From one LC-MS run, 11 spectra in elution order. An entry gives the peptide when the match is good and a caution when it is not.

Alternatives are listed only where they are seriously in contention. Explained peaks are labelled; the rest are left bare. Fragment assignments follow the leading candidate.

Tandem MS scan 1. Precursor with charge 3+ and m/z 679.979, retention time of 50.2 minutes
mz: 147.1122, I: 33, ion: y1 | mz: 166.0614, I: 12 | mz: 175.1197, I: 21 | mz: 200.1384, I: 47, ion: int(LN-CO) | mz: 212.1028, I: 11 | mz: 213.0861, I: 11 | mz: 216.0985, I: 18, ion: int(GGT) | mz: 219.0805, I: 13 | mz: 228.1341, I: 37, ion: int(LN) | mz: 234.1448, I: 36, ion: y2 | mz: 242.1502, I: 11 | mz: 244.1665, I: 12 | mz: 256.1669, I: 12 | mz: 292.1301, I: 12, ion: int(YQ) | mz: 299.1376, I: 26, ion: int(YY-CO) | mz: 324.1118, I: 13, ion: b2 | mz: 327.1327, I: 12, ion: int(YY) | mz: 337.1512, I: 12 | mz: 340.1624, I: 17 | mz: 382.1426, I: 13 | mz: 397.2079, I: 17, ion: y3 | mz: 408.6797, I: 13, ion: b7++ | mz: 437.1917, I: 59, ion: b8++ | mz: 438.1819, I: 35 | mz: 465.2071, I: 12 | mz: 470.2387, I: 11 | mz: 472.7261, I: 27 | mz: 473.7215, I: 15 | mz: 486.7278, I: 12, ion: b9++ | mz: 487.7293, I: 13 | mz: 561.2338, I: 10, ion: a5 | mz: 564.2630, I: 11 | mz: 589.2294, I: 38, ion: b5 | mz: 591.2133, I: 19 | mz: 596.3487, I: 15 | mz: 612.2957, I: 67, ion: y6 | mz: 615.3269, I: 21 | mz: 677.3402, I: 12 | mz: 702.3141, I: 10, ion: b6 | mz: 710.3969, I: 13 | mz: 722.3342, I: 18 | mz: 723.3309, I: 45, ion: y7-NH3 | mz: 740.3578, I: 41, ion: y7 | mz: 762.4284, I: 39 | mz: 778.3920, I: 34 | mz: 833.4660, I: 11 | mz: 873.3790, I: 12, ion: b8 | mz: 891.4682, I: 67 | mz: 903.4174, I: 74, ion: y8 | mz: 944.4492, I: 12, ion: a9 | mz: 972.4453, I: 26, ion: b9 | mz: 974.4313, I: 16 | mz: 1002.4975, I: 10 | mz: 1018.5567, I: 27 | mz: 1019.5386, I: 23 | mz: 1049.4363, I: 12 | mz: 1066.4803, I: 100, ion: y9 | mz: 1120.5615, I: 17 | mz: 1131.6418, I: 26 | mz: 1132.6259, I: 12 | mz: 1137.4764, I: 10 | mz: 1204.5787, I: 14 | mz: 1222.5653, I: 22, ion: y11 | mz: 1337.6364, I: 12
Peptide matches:
- [Delta:H(2)C(2)]-C[Carbamidomethyl]HAGHLNGVYYQGGTYSK - likely
Measured neutral mass: 2036.915 Da

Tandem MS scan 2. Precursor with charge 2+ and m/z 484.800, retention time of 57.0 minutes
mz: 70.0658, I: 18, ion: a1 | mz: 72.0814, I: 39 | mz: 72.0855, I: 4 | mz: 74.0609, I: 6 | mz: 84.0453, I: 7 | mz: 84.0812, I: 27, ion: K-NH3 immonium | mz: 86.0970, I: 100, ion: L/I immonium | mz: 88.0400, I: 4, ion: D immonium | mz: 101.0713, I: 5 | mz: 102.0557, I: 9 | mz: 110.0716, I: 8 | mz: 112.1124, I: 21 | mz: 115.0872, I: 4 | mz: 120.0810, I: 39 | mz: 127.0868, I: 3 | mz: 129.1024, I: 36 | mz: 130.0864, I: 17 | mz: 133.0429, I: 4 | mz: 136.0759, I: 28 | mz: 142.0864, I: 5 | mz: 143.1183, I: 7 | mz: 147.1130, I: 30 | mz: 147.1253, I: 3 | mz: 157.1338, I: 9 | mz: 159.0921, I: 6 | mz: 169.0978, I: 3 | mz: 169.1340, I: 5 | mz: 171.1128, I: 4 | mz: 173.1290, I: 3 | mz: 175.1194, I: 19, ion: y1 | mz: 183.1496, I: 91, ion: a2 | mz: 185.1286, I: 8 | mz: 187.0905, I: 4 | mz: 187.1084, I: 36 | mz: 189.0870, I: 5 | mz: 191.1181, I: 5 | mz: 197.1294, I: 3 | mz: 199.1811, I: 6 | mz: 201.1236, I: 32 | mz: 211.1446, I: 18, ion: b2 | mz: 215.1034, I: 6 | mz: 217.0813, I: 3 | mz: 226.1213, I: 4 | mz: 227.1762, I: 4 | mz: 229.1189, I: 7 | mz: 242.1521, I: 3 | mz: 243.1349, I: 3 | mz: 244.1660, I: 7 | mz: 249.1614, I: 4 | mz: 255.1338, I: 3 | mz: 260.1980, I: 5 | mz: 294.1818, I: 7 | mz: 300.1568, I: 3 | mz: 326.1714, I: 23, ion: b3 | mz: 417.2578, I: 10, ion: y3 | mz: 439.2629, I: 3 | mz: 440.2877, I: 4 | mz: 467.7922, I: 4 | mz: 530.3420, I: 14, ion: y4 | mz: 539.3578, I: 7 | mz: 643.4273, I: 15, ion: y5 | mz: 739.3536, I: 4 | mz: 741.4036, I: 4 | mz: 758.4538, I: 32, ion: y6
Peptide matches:
- [Delta:H(2)C(2)]-ALDLINKR - likely
Measured neutral mass: 967.585 Da

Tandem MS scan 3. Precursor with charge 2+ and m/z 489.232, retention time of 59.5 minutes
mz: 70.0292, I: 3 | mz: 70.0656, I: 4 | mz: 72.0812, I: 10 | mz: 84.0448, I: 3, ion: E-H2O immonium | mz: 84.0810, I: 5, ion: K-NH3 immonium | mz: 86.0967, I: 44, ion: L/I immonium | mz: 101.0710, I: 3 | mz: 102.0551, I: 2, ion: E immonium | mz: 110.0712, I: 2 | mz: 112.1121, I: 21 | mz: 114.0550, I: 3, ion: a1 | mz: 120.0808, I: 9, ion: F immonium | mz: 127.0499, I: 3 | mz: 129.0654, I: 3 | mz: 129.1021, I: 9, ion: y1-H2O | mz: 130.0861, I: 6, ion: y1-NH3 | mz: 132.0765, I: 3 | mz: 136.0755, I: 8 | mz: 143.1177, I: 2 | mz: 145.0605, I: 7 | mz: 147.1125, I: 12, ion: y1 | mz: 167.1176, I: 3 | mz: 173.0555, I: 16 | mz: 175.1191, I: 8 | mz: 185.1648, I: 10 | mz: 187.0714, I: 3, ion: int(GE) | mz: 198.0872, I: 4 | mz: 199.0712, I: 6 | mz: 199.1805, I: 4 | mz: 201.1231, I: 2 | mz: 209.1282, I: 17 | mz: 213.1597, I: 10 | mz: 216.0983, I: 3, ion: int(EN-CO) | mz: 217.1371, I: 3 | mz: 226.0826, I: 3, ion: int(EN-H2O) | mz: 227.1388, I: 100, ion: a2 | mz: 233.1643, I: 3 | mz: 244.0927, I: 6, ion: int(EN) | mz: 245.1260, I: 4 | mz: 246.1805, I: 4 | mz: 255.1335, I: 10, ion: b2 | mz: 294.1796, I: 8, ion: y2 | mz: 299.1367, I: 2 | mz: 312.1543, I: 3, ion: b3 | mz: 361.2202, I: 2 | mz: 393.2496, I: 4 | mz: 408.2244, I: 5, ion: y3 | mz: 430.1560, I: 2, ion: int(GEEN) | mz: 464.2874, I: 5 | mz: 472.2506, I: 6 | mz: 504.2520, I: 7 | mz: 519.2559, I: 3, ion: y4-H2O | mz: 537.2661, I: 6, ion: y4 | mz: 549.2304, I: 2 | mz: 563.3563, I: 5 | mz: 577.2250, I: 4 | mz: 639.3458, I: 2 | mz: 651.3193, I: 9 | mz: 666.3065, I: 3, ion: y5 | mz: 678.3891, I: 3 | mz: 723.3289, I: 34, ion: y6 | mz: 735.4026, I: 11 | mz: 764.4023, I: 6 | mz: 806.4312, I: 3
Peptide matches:
- [Delta:H(2)C(2)]-DLGEENFK - probable
Modifications: an acetaldehyde adduct on the N-terminus
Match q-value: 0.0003
Measured neutral mass: 976.449 Da

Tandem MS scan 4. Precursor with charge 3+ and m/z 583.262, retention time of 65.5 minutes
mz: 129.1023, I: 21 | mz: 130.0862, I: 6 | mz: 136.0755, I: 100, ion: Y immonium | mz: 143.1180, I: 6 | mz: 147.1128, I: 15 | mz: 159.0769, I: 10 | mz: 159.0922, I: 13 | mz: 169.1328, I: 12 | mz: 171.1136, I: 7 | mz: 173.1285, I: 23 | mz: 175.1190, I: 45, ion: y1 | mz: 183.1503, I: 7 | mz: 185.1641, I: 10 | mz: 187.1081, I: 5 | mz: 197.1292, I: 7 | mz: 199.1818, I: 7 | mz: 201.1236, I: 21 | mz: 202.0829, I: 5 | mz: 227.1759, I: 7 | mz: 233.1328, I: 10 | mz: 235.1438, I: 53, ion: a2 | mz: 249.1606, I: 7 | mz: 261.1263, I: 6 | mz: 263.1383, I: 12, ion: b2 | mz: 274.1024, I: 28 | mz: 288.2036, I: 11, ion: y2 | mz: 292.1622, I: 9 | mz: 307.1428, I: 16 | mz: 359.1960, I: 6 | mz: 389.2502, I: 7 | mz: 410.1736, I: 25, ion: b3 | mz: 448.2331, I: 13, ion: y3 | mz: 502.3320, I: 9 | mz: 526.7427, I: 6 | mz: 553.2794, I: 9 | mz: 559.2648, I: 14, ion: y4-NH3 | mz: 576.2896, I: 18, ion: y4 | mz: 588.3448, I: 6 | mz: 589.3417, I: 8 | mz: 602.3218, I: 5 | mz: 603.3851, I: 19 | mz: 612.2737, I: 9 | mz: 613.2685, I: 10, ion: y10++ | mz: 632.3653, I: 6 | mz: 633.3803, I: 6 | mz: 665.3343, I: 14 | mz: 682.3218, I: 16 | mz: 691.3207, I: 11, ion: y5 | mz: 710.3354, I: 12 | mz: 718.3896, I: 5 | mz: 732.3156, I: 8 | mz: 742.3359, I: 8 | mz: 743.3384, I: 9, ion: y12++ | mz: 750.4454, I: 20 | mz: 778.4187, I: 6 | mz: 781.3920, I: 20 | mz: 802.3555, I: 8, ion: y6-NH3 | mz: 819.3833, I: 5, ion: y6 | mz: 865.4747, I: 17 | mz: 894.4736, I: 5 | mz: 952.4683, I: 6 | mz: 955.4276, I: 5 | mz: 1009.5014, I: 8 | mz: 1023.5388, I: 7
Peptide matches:
- YVM[Oxidation]LPVADQDQC[Carbamidomethyl]IR with an aluminium ion in place of three protons (+23.958 Da); the site is not settled - probable
Measured neutral mass: 1746.764 Da

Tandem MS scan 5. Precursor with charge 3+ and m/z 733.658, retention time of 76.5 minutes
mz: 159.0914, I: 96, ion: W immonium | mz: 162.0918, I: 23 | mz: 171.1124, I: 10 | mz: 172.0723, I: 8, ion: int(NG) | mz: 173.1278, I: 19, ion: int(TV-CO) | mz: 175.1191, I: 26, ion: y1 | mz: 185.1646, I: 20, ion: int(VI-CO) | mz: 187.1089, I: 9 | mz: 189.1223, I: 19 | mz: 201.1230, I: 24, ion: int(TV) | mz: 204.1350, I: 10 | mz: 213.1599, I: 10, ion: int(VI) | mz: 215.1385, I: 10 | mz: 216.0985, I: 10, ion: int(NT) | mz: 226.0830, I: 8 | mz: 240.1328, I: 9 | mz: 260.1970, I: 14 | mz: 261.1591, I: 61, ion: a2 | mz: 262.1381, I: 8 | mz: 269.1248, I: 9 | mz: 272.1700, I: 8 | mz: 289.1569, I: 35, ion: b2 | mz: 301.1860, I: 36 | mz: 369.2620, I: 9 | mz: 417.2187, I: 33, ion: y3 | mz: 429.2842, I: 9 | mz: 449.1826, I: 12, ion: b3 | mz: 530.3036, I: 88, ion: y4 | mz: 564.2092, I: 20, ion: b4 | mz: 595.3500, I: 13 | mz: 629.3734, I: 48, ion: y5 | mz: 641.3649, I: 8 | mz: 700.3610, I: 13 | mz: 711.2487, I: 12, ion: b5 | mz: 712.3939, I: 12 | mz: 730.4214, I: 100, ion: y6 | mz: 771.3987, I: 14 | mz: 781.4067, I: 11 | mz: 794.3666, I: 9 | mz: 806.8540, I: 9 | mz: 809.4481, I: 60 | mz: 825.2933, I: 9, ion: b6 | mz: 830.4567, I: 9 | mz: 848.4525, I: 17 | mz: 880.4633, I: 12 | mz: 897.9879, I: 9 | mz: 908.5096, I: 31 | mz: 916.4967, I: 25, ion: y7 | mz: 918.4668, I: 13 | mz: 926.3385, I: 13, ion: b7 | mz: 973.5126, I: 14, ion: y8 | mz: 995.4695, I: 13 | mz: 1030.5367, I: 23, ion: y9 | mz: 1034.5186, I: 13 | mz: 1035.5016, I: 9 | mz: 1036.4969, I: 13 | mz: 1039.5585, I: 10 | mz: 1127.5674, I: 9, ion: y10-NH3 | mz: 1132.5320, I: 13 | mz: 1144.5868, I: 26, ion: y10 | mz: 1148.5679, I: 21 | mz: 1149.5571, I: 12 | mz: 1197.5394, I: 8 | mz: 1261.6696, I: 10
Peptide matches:
- [Delta:H(2)C(2)]-VYC[Carbamidomethyl]DM[Oxidation]NTENGGWTVIQNR - probable
Modifications: an acetaldehyde adduct on the N-terminus, carbamidomethylation on C3 and oxidation on M5
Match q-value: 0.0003
Measured neutral mass: 2197.952 Da

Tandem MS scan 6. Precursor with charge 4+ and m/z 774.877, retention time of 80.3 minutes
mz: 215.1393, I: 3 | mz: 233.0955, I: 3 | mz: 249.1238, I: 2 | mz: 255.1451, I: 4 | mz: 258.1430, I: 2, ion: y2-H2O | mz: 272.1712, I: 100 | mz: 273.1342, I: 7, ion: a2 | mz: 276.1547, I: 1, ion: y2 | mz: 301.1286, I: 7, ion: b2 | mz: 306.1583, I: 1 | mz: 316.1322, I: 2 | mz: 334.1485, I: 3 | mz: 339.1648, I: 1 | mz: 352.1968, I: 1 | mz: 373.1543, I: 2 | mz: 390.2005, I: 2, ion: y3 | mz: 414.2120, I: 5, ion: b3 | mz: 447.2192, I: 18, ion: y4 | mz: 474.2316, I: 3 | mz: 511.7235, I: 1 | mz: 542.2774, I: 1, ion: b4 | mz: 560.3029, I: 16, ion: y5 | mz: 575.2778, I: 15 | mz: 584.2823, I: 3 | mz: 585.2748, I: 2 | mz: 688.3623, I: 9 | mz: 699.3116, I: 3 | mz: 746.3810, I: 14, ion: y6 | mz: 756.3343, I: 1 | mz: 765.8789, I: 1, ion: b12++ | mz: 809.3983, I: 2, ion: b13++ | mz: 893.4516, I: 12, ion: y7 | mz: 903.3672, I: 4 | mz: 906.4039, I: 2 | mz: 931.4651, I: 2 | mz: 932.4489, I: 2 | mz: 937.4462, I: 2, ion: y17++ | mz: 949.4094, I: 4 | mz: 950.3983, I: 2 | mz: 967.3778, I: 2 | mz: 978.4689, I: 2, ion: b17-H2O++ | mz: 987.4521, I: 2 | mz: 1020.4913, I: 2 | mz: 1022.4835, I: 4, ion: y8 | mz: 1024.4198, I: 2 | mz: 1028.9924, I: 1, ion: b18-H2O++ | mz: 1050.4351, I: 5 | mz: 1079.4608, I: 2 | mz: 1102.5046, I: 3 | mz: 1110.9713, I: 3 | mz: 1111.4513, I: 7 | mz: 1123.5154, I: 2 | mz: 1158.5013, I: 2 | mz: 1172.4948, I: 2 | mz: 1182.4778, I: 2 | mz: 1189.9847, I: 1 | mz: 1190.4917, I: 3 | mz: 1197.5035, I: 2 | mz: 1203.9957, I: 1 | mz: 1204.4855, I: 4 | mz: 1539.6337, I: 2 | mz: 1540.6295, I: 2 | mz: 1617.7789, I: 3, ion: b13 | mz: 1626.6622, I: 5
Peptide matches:
- NWIQYK[Carbamidomethyl]EGFGHLSPTGTTEFWLGNEK - unlikely
- NWIQYKEGFGH[Carbamidomethyl]LSPTGTTEFWLGNEK - unlikely
- NWIQYKE[Carbamidomethyl]GFGHLSPTGTTEFWLGNEK - unlikely
Measured neutral mass: 3095.479 Da

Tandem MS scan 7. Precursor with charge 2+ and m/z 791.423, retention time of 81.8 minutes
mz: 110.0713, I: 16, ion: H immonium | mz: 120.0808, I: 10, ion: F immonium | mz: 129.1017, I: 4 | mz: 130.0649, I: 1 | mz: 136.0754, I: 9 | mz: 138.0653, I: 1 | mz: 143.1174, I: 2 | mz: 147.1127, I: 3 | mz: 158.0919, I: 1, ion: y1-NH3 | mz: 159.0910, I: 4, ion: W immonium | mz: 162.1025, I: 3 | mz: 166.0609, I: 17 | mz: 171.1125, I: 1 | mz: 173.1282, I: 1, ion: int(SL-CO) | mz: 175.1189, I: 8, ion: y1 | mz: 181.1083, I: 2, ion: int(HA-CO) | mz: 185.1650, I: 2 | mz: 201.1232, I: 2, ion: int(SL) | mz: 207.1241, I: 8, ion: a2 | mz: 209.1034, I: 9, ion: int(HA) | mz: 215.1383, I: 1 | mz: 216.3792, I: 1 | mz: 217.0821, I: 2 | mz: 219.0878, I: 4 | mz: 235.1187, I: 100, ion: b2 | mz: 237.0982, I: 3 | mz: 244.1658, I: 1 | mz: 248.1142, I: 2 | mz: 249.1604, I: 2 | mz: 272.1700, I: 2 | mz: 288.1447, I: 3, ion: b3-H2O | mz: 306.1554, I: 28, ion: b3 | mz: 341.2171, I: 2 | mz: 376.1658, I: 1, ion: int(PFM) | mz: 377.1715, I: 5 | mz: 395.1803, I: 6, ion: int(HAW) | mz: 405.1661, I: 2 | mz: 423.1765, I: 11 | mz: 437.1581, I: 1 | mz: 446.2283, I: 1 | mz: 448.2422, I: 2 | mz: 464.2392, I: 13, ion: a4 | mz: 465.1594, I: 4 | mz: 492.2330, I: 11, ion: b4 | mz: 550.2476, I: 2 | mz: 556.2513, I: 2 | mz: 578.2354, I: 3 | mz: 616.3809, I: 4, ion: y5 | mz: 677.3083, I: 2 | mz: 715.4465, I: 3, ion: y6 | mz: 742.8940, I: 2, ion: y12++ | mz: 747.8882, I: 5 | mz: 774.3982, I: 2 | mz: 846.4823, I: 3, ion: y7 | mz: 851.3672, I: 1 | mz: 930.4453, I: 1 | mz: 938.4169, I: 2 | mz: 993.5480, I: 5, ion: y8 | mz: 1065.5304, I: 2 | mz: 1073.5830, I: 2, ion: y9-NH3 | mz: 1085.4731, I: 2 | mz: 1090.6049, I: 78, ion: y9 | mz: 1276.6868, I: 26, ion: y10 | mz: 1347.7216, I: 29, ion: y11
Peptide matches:
- PHAWPFMVSLQLR - confident
Modifications: none
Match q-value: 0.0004
Measured neutral mass: 1580.831 Da

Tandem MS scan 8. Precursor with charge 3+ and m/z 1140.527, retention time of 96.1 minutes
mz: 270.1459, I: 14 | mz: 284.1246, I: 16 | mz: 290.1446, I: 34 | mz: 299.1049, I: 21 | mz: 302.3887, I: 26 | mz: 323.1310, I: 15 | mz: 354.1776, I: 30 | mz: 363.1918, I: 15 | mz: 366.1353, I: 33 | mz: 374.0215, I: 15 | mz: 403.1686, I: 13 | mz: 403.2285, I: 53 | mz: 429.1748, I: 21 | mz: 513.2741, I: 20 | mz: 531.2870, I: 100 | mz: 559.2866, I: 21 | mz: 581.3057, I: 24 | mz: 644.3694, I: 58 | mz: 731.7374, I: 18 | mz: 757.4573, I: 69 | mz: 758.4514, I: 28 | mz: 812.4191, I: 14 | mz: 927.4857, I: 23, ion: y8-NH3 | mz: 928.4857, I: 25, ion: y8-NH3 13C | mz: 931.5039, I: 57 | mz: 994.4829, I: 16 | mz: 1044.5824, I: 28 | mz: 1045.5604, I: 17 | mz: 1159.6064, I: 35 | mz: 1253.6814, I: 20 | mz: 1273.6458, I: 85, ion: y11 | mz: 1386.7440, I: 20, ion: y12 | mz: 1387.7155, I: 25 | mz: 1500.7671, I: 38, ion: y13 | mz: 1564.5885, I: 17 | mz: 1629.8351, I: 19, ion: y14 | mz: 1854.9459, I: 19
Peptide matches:
- SN[Deamidated]PEESLRAEQSPSM[Oxidation]EENLSIEDLELLEGR as its M+1 isotope - possible
- SNPEESLRAEQ[Deamidated]SPSM[Oxidation]EENLSIEDLELLEGR as its M+1 isotope - unlikely
- SNPEESLRAEQSPSM[Oxidation]EENLSIEDLELLEGR as its M+2 isotope - unlikely
Measured neutral mass: 3418.559 Da (M+1 peak)

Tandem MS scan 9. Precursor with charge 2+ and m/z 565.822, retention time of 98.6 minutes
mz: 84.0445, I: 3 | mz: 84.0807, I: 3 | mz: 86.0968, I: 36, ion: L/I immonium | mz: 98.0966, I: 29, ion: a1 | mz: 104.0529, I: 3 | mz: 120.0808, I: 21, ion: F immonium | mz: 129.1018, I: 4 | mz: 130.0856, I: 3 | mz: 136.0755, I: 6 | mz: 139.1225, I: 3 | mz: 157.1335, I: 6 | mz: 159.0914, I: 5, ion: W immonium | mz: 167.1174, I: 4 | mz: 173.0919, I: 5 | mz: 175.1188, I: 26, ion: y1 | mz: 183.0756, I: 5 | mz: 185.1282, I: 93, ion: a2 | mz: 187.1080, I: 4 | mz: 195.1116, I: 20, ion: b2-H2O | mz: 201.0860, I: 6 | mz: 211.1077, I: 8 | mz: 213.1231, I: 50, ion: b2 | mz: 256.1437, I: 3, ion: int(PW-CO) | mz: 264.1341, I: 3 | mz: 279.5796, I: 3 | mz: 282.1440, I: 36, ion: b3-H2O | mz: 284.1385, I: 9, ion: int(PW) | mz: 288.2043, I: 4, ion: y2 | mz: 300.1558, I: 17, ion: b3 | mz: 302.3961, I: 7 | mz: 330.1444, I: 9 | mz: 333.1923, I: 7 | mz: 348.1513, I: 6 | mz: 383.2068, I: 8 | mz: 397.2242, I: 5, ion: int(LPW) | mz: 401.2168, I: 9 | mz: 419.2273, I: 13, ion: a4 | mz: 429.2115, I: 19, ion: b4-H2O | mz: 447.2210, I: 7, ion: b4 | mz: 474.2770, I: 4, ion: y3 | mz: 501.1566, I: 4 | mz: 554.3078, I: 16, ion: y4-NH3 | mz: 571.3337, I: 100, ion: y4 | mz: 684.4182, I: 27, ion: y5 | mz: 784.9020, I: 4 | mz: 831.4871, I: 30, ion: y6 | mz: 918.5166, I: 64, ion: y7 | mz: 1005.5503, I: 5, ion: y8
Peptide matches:
- [Delta:H(2)C(2)]-VSSFLPWIR - probable
Modifications: an acetaldehyde adduct on the N-terminus
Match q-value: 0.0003
Measured neutral mass: 1129.629 Da

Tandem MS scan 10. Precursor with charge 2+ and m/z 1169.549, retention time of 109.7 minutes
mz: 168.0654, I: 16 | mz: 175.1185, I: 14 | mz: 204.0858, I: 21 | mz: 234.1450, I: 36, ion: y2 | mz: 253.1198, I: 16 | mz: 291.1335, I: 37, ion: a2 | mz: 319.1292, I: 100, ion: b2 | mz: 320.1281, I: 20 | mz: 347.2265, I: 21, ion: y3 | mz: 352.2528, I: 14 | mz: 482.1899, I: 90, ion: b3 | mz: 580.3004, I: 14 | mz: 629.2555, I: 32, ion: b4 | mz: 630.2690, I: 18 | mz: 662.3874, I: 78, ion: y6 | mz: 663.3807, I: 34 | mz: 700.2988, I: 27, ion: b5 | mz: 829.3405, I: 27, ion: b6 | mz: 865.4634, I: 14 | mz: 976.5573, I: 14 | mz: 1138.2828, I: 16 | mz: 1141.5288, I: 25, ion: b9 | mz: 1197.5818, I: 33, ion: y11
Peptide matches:
- [Delta:H(2)C(2)]-EYYFAEAQIADFSDPAFISK - possible
Measured neutral mass: 2337.083 Da

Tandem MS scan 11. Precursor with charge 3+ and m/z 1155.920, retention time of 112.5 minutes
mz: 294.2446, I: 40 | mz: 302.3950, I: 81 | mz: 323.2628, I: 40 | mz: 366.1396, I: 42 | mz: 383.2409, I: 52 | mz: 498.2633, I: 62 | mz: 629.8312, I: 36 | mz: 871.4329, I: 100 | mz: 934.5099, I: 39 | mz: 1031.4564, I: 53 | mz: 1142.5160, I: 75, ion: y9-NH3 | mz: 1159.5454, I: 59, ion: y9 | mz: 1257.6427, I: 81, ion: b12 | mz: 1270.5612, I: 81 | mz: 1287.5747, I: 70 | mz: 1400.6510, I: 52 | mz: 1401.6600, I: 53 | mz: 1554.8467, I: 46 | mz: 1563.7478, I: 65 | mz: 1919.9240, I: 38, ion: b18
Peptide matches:
- TMEVPARASSLNSSDIFLLVTASVC[Carbamidomethyl]YLWFGK as its M+3 isotope - unlikely
Measured neutral mass: 3464.738 Da (M+3 peak)

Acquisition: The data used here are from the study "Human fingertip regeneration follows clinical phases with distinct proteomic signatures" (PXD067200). The sample was prepared from Homo sapiens. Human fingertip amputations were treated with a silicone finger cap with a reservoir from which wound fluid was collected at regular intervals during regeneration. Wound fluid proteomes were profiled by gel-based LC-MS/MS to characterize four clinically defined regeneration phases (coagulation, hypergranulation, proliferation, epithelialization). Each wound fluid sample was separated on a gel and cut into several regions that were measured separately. Protein cleavage by trypsin. Data acquired on Q Exactive HF.